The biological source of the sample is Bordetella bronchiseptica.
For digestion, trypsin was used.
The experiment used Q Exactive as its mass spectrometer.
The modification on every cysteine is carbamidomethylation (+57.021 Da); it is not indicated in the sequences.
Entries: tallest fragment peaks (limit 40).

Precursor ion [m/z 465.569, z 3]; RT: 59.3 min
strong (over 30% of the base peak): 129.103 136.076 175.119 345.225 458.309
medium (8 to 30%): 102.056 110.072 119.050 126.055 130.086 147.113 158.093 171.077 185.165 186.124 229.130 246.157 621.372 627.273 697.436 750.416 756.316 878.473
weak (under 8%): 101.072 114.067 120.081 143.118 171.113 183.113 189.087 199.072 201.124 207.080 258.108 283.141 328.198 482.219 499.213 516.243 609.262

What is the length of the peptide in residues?
Residues: 12.

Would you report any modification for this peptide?
The answer is no.

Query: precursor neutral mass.
(m/z − 1.00728) × 3 = 1393.685 Da.

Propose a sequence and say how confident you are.
ESDGKQEYLVAR
Conf.: confident, 99%

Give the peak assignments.
101.072 → immonium Q
102.056 → a1
136.076 → immonium Y
143.118 → internal VA-CO
158.093 → y1-NH3
171.113 → internal VA
175.119 → y1
186.124 → internal GK
189.087 → a2
199.072 → b2-H2O
229.130 → y2-NH3
246.157 → y2
258.108 → internal QE
328.198 → y3-NH3
345.225 → y3
458.309 → y4
499.213 → b5-H2O
621.372 → y5
627.273 → b6-H2O
750.416 → y6
756.316 → b7-H2O
878.473 → y7

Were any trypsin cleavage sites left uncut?
1 left uncut: after K5.

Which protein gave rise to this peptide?
Glycine--tRNA ligase beta subunit (glyS, A0ABR4RBW3), residues 115 to 126.